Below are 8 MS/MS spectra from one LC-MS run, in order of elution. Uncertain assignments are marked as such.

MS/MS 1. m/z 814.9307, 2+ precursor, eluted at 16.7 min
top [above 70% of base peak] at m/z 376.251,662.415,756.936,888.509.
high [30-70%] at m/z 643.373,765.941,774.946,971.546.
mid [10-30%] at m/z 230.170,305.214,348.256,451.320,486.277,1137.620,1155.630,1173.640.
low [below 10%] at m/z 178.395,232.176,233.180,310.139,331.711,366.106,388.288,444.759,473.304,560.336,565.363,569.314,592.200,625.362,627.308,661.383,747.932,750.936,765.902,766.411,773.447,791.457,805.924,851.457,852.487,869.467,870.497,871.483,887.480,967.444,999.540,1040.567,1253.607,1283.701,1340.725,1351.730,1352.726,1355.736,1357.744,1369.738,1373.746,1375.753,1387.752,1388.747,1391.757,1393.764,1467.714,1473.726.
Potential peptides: {"(+304.21)-APST(+79.97)PEPNK(+304.21)": "99%"}
Fragment annotation: 376.251 (b1), 662.415 (y3), 888.509 (y5), 643.373 (b4-H3PO4), 765.941 (precursor-H3PO4 2+), 971.546 (y6-H3PO4), 348.256 (a1), 451.320 (y1), 486.277 (y6-H3PO4 2+), 305.214 (whole tag), 1155.630 (y8-H3PO4), 1253.607 (y8), 560.336 (b3), 967.444 (b6), 627.308 (y8 2+), 791.457 (y4), 871.483 (y5-NH3), 773.447 (y4-H2O), 565.363 (y2), 870.497 (y5-H2O), 592.200 (internal PST(+79.97)PE), 366.106 (internal PST(+79.97)), 805.924 (precursor-H2O 2+), 869.467 (b6-H3PO4), 444.759 (y5 2+), 473.304 (b2)

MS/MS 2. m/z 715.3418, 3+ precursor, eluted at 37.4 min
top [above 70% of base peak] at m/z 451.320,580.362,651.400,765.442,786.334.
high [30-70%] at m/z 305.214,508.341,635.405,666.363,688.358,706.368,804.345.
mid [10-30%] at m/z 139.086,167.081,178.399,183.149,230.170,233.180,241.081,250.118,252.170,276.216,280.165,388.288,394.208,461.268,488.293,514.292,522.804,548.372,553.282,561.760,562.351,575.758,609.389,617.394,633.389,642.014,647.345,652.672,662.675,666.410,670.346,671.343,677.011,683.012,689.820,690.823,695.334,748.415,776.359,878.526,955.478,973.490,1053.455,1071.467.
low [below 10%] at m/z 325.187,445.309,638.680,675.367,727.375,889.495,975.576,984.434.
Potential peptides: {"(+304.21)-SS(+79.97)TGSPTS(+79.97)PLNAEK(+304.21)": "45%", "(+304.21)-S(+79.97)STGSPTS(+79.97)PLNAEK(+304.21)": "20%", "(+304.21)-SST(+79.97)GSPTS(+79.97)PLNAEK(+304.21)": "15%", "(+304.21)-SSTGS(+79.97)PTS(+79.97)PLNAEK(+304.21)": "5%"}
The doubt is over which residue is modified.
Fragment annotation, taking the likeliest candidate: 786.334 (b5-H2O), 451.320 (y1), 765.442 (y4), 651.400 (y3), 580.362 (y2), 706.368 (b5-H3PO4), 804.345 (b5), 305.214 (whole tag), 878.526 (y5), 633.389 (y3-H2O), 522.804 (y7-H3PO4 2+), 748.415 (y4-NH3), 1071.467 (b8-H3PO4), 562.351 (y2-H2O), 488.293 (y6 2+), 461.268 (b2-H3PO4), 975.576 (y6), 325.187 (internal PLN), 984.434 (b7-H2O)

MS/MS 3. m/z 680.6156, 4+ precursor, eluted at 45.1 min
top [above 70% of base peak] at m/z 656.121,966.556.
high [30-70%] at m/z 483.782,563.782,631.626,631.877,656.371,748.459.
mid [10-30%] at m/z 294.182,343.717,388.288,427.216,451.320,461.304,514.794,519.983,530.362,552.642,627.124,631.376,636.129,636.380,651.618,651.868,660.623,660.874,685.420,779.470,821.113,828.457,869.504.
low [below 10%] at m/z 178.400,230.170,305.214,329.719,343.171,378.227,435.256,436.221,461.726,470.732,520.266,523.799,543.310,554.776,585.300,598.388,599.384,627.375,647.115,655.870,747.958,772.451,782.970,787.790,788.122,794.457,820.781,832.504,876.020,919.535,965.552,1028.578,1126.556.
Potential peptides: {"(+304.21)-RGS(+79.97)VSSVS(+79.97)PK(+304.21)PPSSFK(+304.21)": "40%", "(+304.21)-RGS(+79.97)VS(+79.97)SVSPK(+304.21)PPSSFK(+304.21)": "40%", "(+304.21)-RGS(+79.97)VSS(+79.97)VSPK(+304.21)PPSSFK(+304.21)": "20%"}
The doubt is over which residue is modified.
Fragment annotation, taking the likeliest candidate: 966.556 (y6), 656.121 (precursor-H3PO4 4+), 483.782 (y6 2+), 656.371 (precursor-H3PO4 4+ iso1), 748.459 (y8 2+), 563.782 (b8-H3PO4 2+), 343.717 (b4-H3PO4 2+), 869.504 (y5), 294.182 (b3-H3PO4 2+), 427.216 (b5-H2O 2+), 828.457 (b10-H3PO4 2+), 451.320 (y1), 685.420 (y3), 530.362 (internal PK(+304.21)), 782.970 (y9-H3PO4 2+), 305.214 (whole tag), 520.266 (b7-H2O 2+), 919.535 (y12-H3PO4 2+), 772.451 (y4), 343.171 (b3 2+), 585.300 (b10 3+), 435.256 (y5 2+), 876.020 (y11-H3PO4 2+), 598.388 (y2), 832.504 (y10-H3PO4 2+), 436.221 (b5 2+), 470.732 (b6-H2O 2+), 1126.556 (b8-H3PO4)

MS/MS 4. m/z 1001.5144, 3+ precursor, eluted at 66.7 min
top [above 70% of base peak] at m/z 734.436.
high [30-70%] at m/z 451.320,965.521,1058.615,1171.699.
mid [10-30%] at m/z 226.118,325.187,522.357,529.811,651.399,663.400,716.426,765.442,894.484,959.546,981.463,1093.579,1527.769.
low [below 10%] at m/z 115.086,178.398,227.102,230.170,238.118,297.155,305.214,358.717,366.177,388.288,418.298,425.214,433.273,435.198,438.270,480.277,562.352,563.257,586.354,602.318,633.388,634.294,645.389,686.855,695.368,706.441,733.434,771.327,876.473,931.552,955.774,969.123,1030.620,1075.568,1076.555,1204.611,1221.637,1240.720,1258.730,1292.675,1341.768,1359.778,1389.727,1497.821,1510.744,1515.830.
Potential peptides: {"(+304.21)-LGSTAPQVLSTSS(+79.97)PAQQAENEAK(+304.21)": "80%", "(+304.21)-LGSTAPQVLSTS(+79.97)SPAQQAENEAK(+304.21)": "15%"}
The doubt is over which residue is modified.
Fragment annotation, taking the likeliest candidate: 734.436 (b5), 965.521 (y6), 451.320 (y1), 1058.615 (b8), 1171.699 (b9), 959.546 (b7), 522.357 (y2), 226.118 (internal PQ), 765.442 (y4), 894.484 (y5), 1093.579 (y7), 663.400 (b4), 651.399 (y3), 716.426 (b5-H2O), 325.187 (internal PQV), 1258.730 (b10), 1076.555 (y7-NH3), 418.298 (b1), 695.368 (y10 2+), 1341.768 (b11-H2O), 1389.727 (y10), 1221.637 (y8), 1515.830 (b13-H3PO4), 706.441 (a5), 297.155 (internal APQ), 1359.778 (b11), 1030.620 (a8), 562.352 (b3), 1204.611 (y8-NH3), 305.214 (whole tag), 1075.568 (y7-H2O), 645.389 (b4-H2O), 931.552 (a7), 602.318 (y8-H2O 2+), 876.473 (y5-H2O), 438.270 (internal PQVL), 1292.675 (y9), 633.388 (y3-H2O), 686.855 (y10-NH3 2+), 425.214 (internal PAQQ), 1240.720 (b10-H2O)

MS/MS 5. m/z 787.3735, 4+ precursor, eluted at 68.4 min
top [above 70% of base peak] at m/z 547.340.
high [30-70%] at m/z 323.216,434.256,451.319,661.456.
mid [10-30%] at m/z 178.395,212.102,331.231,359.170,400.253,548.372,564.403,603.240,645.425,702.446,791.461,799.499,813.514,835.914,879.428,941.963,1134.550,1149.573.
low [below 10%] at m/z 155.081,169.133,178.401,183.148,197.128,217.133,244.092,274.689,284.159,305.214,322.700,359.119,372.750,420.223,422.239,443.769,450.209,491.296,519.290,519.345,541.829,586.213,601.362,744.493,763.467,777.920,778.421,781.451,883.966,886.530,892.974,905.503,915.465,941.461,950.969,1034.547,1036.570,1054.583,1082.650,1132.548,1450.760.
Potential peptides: {"(+304.21)-EIPFNEDPNPNTHSSGPS(+79.97)T(+79.97)PLK(+304.21)": "25%", "(+304.21)-EIPFNEDPNPNTHSS(+79.97)GPST(+79.97)PLK(+304.21)": "25%", "(+304.21)-EIPFNEDPNPNTHS(+79.97)SGPST(+79.97)PLK(+304.21)": "25%", "(+304.21)-EIPFNEDPNPNT(+79.97)HSSGPST(+79.97)PLK(+304.21)": "10%"}
The doubt is over which residue is modified.
Fragment annotation, taking the likeliest candidate: 547.340 (b2), 451.319 (y1), 661.456 (y3), 434.256 (b1), 1149.573 (b7), 791.461 (b4), 212.102 (internal PN), 603.240 (internal PFNED), 331.231 (y3 2+), 564.403 (y2), 359.170 (internal PFN), 905.503 (b5), 519.345 (a2), 155.081 (internal GP), 744.493 (y4-H3PO4), 372.750 (y4-H3PO4 2+), 1132.548 (b7-NH3), 359.119 (internal NED), 244.092 (internal NE), 305.214 (whole tag), 1034.547 (b6), 763.467 (a4), 450.209 (internal PNTH)

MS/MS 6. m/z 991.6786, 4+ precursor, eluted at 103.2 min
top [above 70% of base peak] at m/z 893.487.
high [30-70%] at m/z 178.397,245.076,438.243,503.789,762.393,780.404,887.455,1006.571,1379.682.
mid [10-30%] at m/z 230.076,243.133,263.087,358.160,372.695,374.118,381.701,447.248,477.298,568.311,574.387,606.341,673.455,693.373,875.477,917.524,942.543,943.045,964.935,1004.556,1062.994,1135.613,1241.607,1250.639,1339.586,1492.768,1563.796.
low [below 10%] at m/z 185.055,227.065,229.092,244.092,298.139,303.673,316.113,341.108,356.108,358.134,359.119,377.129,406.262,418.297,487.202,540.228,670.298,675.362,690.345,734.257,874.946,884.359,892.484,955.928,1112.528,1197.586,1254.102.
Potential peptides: {"(+304.21)-TAESSLLEDEIAQGEELDS(+79.97)LDGGDEIENNENDE": "90%"}
Fragment annotation: 893.487 (b6), 780.404 (b5), 1006.571 (b7), 762.393 (b5-H2O), 245.076 (y2-H2O), 1379.682 (b10), 1135.613 (b8), 358.160 (internal LED), 606.341 (b3), 263.087 (y2), 693.373 (b4), 875.477 (b6-H2O), 243.133 (internal LE), 1492.768 (b11), 1563.796 (b12), 374.118 (internal EDE), 1250.639 (b9), 230.076 (internal ND), 477.298 (b2), 244.092 (internal EN), 487.202 (internal LEDE), 359.119 (y3-H2O), 377.129 (y3), 406.262 (b1), 358.134 (internal ENN), 229.092 (internal NN), 356.108 (internal EDE-H2O), 316.113 (internal GEE), 734.257 (y6), 675.362 (b4-H2O)

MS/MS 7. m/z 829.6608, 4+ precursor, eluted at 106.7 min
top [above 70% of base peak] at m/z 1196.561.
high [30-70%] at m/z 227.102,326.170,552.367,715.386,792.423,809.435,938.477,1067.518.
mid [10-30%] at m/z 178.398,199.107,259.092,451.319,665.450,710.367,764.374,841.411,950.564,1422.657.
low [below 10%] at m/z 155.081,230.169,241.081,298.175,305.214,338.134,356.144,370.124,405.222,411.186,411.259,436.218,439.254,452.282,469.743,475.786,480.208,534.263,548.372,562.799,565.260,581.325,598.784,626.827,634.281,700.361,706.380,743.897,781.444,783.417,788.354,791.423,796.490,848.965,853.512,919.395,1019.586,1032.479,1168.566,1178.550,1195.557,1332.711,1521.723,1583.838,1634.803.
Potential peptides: {"(+304.21)-FEEVEEEPEVIPGPPSES(+79.97)PGMLTK(+304.21)": "85%", "(+304.21)-FEEVEEEPEVIPGPPS(+79.97)ESPGMLTK(+304.21)": "10%"}
The doubt is over which residue is modified.
Fragment annotation, taking the likeliest candidate: 1196.561 (b7), 792.423 (y13-H3PO4 2+), 227.102 (internal EP), 715.386 (y11-H3PO4 2+), 552.367 (y2), 809.435 (b4), 1067.518 (b6), 938.477 (b5), 326.170 (internal PEV), 710.367 (b3), 451.319 (y1), 950.564 (y6), 665.450 (y3), 841.411 (y13 2+), 259.092 (internal EE), 1422.657 (b9), 764.374 (y11 2+), 199.107 (internal EP-CO), 743.897 (y12-H3PO4 2+), 241.081 (internal EE-H2O), 439.254 (internal PEVI), 1178.550 (b7-H2O), 1332.711 (y10-H3PO4), 155.081 (internal PG), 1168.566 (a7), 1521.723 (b10), 581.325 (b2), 853.512 (y5), 1634.803 (b11), 848.965 (y14-H3PO4 2+), 796.490 (y4), 1019.586 (y7-H3PO4), 452.282 (b1), 565.260 (internal PGPPSE), 475.786 (y6 2+), 356.144 (internal EEP), 436.218 (internal PGPPS), 1583.838 (y13-H3PO4), 791.423 (b4-H2O), 338.134 (internal EEP-H2O), 781.444 (a4), 411.186 (internal PPSE), 305.214 (whole tag)

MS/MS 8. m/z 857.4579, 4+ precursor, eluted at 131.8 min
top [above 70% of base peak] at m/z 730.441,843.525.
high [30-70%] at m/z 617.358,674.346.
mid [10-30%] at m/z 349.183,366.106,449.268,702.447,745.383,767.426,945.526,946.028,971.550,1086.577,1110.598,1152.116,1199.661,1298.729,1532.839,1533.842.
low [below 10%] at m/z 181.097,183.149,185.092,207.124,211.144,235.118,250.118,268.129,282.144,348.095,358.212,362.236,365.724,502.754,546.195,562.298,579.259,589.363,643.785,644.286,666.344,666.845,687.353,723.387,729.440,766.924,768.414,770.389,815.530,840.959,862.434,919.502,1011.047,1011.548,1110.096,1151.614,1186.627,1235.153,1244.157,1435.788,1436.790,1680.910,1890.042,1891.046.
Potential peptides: {"(+304.21)-GSPALLPST(+79.97)PTMPLFPHVLDLLAPLDSSR": "85%", "(+304.21)-GSPALLPS(+79.97)TPTMPLFPHVLDLLAPLDSSR": "10%"}
The doubt is over which residue is modified.
Fragment annotation, taking the likeliest candidate: 730.441 (b5), 843.525 (b6), 617.358 (b4), 674.346 (y6), 1533.842 (y14 iso1), 1199.661 (y11), 946.028 (y17 2+ iso1), 1532.839 (y14), 745.383 (y7), 1110.598 (y20 2+ iso1), 971.550 (y9), 1086.577 (y10), 449.268 (b2), 945.526 (y17 2+), 366.106 (internal PST(+79.97)), 349.183 (y3), 702.447 (a5), 1298.729 (y12), 767.426 (y14 2+ iso1), 1110.096 (y20 2+), 766.924 (y14 2+), 1891.046 (y17 iso1), 235.118 (internal PH), 815.530 (a6), 348.095 (internal PST(+79.97)-H2O), 1151.614 (y21-H3PO4 2+), 1011.548 (y18 2+ iso1), 1890.042 (y17), 589.363 (a4), 211.144 (internal LP), 1436.790 (y13 iso1), 207.124 (internal PH-CO), 1435.788 (y13), 1011.047 (y18 2+), 687.353 (internal PTMPLF), 358.212 (internal PLF), 562.298 (internal PHVLD), 185.092 (internal SP), 183.149 (internal LP-CO), 362.236 (b1)

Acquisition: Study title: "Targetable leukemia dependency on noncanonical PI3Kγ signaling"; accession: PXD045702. Species: Homo sapiens. Conditions of this sample: extract: phosphopeptide enrichment (Fe-NTA). Proteins were proteolysed with trypsin. The fragmentation method was HCD, and the measurements were made on Orbitrap Fusion Lumos.